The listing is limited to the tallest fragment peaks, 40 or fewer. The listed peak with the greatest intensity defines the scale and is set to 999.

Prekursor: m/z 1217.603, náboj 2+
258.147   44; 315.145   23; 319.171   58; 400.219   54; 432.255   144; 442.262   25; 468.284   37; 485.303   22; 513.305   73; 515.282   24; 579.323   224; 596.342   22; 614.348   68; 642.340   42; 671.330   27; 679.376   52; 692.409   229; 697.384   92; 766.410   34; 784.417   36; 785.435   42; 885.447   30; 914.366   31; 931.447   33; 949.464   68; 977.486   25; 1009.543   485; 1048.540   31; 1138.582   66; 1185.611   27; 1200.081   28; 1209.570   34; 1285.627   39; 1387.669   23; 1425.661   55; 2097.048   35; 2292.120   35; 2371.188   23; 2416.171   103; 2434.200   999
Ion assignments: 319.171 y3 | 432.255 y4 | 579.323 y5 | 692.409 y6 | 1009.543 y9 | 1138.582 y10 | 1285.627 y11 | 2292.120 y21 | 400.219 b5 | 513.305 b6 | 614.348 b7 | 949.464 b10 | 1048.540 b11 | 1425.661 b14 | 596.342 b7-H2O | 697.384 b8-H2O | 784.417 b9-H2O | 931.447 b10-H2O | 2434.200 p
Sequences that fit: {"AAASVLTTSM(+15.99)VTM(+15.99)EPGYLFLGSR": 0.99}
Share of listed intensity explained: 79%
From protein: Cleavage and polyadenylation specificity factor subunit 1 (Cpsf1, Q9EPU4)
Location: 365-387
Protein's organism: Mus musculus
Measured neutral mass: 2433.191 Da

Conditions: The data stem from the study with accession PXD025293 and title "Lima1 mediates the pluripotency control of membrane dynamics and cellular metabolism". The material is from Mus musculus. Recorded for this sample: treatment: proximity-dependent biotinylation of Lima1 interactors; extract: anti-biotin antibody enrichment of biotinylated peptides. Protein cleavage by trypsin. Run on timsTOF Pro. The peak lists were processed by MaxQuant, which moves fragments of known charge to their 1+ m/z.